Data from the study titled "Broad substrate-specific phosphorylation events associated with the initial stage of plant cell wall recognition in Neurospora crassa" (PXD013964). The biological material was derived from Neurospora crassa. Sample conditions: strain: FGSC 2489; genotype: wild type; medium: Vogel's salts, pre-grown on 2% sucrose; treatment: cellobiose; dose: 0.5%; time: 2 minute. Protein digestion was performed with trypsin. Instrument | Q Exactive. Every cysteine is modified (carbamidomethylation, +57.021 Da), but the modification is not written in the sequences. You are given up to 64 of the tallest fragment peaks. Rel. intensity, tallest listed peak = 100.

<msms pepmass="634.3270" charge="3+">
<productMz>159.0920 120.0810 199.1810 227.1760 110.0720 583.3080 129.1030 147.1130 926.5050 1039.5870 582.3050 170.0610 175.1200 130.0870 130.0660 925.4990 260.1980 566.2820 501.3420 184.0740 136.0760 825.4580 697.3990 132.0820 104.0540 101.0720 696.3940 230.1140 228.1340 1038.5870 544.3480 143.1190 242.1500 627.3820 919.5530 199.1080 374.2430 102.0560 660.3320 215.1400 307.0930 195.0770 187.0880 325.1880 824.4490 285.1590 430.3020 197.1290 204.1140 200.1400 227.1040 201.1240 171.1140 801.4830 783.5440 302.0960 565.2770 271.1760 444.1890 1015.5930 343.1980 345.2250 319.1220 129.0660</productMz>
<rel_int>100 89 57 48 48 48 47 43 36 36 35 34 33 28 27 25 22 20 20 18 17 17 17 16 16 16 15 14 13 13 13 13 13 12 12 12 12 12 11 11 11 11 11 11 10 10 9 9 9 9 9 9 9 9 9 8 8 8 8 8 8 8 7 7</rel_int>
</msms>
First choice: NPENFFHDVNSVAGLLK [probable, 90%]
Molecular formula: C86H129N23O26; Precursor mass error: +5.9 ppm; Explained intensity: 29%; Bond coverage: 6 of 16; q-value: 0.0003; Species: Neurospora crassa; Order not shown by the fragments: N1-H7, D8-V9, N10-V12, G14-L15
Fragment ions: Imm-E at 102.06, Imm-H at 110.07, Imm-F at 120.08, y1-18 at 129.10, y1-17 at 130.09, y1 at 147.11, b2-17 at 195.08, int(VAG) at 228.13, int(AGL) at 242.15, y2 at 260.20, y4 at 430.30, y5 at 501.34, y8 at 801.48, y10 at 1015.59